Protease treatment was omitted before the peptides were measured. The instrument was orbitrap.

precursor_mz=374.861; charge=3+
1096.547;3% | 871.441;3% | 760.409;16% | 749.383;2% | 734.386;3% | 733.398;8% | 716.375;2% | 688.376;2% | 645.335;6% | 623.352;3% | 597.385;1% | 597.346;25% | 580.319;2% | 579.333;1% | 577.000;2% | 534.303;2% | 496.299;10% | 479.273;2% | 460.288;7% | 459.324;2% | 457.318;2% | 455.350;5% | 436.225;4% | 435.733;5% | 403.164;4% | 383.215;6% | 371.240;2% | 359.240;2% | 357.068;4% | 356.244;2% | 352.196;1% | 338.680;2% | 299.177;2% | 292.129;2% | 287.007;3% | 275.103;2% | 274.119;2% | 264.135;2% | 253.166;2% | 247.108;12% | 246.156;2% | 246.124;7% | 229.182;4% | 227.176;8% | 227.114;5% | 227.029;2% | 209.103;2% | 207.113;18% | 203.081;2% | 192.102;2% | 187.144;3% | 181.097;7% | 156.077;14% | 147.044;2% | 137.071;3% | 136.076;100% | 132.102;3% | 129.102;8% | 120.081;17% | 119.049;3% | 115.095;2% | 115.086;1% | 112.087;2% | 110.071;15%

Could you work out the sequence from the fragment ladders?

The precursor m/z of 374.861 at charge 3+ translates to a neutral mass of 1121.561 Da.

y series, read from the C-terminus, beginning at water plus a proton (19.018):
y1 156.077: +137.059 = H
y2 227.114: +71.037 = A
y3 383.215: +156.101 = R
y4 496.299: +113.084 = L/I
y5 597.346: +101.047 = T
y6 760.409: +163.063 = Y
Gap between the last y ion and the whole peptide (MH+): 362.16 = a gap (residues unknown)

Together the steps give [362.16]YTLRAH, with each open stretch written as its mass. Leu and Ile weigh the same, so both are written L.

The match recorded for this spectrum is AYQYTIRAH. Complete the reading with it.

The gap of 362.16 is AYQ, calculated 362.159.
Total: 1121.562 Da calculated, 1121.561 Da from the precursor.

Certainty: 99%
Fragment assignments:
110.07 imm. H
112.09 imm. R-17
136.08 imm. Y
156.08 y1
207.11 a2
209.10 y2-18
227.11 y2
264.14 int(YQ-28)
292.13 int(YQ)
299.18 y5^2
371.24 int(TIR)
383.22 y3
435.73 y7-18^2
436.23 y7-17^2
479.27 y4-17
496.30 y4
534.30 int(YTIR)
579.33 y5-18
580.32 y5-17
597.35 y5
760.41 y6
871.44 y7-17